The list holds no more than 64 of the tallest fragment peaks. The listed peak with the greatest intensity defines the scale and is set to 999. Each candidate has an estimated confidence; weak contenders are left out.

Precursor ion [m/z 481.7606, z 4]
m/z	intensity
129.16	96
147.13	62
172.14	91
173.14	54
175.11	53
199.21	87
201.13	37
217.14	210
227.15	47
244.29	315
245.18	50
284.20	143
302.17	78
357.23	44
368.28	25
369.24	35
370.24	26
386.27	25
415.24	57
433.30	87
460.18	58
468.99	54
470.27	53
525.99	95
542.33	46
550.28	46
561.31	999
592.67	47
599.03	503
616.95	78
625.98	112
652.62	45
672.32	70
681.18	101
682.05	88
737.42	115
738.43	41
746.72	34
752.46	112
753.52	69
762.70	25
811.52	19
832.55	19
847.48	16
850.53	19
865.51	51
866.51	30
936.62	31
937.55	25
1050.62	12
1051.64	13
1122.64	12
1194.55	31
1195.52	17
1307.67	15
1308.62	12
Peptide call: LSTMIQEANAISDKFKK
Match confidence: 99%
Modified residues: none; Share of listed intensity explained: 57%; Bonds covered: 11 of 16; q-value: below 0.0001; From protein: Kinesin-like protein KIF14 (Kif14, L0N7N1); Protein positions: 1126-1142; Precursor neutral mass: 1923.013 Da; Residues the ladder does not order: L1-S2, I5-Q6, S12-D13, K14-K16
Peak identities:
147.13  y1
550.28  y4
752.46  y6
865.51  y7
936.62  y8
468.99  y8++
1050.62  y9
525.99  y9++
561.31  y10++
625.98  y11++
746.72  y13++
201.13  b2
302.17  b3
433.30  b4
217.14  b4++
129.16  y1-H2O
616.95  y11-H2O++
681.18  y12-H2O++
737.42  y13-H2O++
284.20  b3-H2O
415.24  b4-H2O
753.52  y6 isotope
866.51  y7 isotope

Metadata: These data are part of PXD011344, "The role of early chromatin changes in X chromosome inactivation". Taxon: Mus musculus. The protein sample was treated with trypsin for digestion. Instrument: Orbitrap Fusion (fragmentation by HCD). MS2 resolution: low (0.5 m/z tolerance).